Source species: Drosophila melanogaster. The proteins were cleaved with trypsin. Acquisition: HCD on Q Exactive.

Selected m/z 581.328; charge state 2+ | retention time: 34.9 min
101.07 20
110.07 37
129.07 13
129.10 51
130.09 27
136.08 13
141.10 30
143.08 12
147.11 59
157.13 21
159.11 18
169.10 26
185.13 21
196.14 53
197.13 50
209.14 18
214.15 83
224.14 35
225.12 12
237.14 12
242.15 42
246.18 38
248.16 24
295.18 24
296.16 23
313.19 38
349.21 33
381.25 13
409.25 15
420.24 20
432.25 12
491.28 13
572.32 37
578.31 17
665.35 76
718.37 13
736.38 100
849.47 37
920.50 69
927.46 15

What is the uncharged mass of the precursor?
Evaluating 2 × (m/z − 1.00728) gives 1160.641 Da.

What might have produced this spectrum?
QLALASSAATTK
Est. probability: 0.99

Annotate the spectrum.
101.07 -> a1; 129.10 -> y1-18; 130.09 -> y1-17; 143.08 -> int. AA; 147.11 -> y1; 157.13 -> int. LA-28; 185.13 -> int. LA; 214.15 -> a2; 224.14 -> b2-18; 225.12 -> b2-17; 242.15 -> b2; 248.16 -> y2; 295.18 -> b3-18; 296.16 -> b3-17; 313.19 -> b3; 349.21 -> y3; 409.25 -> b4-17; 420.24 -> y4; 491.28 -> y5; 572.32 -> prec-18^2; 578.31 -> y6; 665.35 -> y7; 718.37 -> y8-18; 736.38 -> y8; 849.47 -> y9; 920.50 -> y10

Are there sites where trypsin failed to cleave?
Missed sites: 0.

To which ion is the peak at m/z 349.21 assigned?
The signal at m/z 349.21 corresponds to y3, namely the last 3 residues (TTK), charge 1+.

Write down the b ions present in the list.
b2 and b3.

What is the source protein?
Transcription initiation factor TFIID subunit 2 (Taf2, Q24325), residues 479 to 490.